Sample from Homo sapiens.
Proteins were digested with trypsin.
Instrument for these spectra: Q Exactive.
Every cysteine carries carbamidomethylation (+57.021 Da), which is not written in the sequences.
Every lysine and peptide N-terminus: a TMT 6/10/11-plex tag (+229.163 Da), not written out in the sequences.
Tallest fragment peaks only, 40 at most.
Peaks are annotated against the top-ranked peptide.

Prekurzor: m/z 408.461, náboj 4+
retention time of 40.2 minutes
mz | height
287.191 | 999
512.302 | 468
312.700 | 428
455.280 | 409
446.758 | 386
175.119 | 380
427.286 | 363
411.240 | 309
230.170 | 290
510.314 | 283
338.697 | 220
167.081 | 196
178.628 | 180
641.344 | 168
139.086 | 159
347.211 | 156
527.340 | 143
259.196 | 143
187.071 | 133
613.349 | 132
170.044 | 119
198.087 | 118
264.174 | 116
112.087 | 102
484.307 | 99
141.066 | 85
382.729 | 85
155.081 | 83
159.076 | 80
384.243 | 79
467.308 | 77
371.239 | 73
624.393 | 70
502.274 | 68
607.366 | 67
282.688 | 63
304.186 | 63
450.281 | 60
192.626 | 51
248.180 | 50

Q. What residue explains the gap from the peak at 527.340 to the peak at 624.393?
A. The separation is 97.053, consistent with proline (P) at residue mass 97.053.

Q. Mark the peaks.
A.
m/z 175.119: y1 +R
m/z 527.340: y4 +PVR
m/z 264.174: y4²⁺
m/z 624.393: y5 +P
m/z 312.700: y5²⁺
m/z 287.191: b1 +G
m/z 384.243: b2 +P
m/z 455.280: b3 +A
m/z 512.302: b4 +G
m/z 641.344: b5 +E
m/z 510.314: y4-NH3
m/z 607.366: y5-NH3
m/z 304.186: y5-NH3²⁺
m/z 347.211: y6-H3PO4²⁺
m/z 382.729: y7-H3PO4²⁺
m/z 411.240: y8-H3PO4²⁺
m/z 446.758: y9-H3PO4²⁺
m/z 259.196: a1
m/z 427.286: a3
m/z 484.307: a4
m/z 613.349: a5
m/z 159.076: internal GE-CO
m/z 187.071: internal GE
m/z 450.281: internal PPVR
m/z 112.087: imm R-NH3
m/z 230.170: whole tag

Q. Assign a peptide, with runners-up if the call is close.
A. GPAGEAGAS(+79.97)PPVRR (99%)